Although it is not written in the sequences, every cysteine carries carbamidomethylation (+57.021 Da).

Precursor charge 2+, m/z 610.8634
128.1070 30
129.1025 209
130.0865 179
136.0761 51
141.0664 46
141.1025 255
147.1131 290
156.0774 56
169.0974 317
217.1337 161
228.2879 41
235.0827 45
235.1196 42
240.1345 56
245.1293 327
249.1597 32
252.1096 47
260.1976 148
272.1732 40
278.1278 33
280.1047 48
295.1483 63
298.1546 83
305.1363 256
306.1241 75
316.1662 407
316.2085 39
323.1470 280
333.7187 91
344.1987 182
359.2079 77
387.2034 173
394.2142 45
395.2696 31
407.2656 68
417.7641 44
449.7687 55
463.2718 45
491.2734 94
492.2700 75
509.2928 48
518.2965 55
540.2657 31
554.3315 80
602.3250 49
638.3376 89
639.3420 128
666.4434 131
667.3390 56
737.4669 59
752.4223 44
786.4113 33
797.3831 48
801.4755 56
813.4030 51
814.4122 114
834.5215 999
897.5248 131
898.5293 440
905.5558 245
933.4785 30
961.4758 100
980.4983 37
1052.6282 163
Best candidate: APFAPAPLLAPR - 0.99
PTMs: none
Chemical formula: C59H93N15O13
Calculated monoisotopic mass: 1219.7077 Da
Precursor mass error: +3.7 ppm
Explained intensity: 38%
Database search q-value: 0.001
Protein match: Larval cuticle protein (100101156, Q2F5V5)
Taxon: Bombyx mori
Measured neutral mass: 1219.712 Da
Ion assignments: {"141.1025": "a2", "169.0974": "b2", "240.1345": "int APA", "272.1732": "y2", "298.1546": "b3-H2O", "316.1662": "b3", "333.7187": "y6²⁺", "359.2079": "a4", "387.2034": "b4", "417.7641": "y8²⁺", "737.4669": "y7", "834.5215": "y8", "905.5558": "y9", "1052.6282": "y10"}
Probable co-eluting peptide: ANHPFVFFLK [z=2] - y1 147.1131, y2 260.1976, b3 323.1470, y3 407.2656, y4 554.3315, b7 813.4030, y7 897.5248

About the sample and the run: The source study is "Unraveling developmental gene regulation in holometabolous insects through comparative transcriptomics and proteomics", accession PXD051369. This sample is of Bombyx mori origin. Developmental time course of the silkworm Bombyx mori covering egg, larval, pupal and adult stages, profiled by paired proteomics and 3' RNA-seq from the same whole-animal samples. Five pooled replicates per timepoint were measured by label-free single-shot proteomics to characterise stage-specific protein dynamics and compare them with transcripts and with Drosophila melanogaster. Experimental condition: material: whole animal; time: pupa, day 3 post-pupation; stage: pupa. The digestion used trypsin. Fragmentation: HCD; instrument: Orbitrap Exploris 480.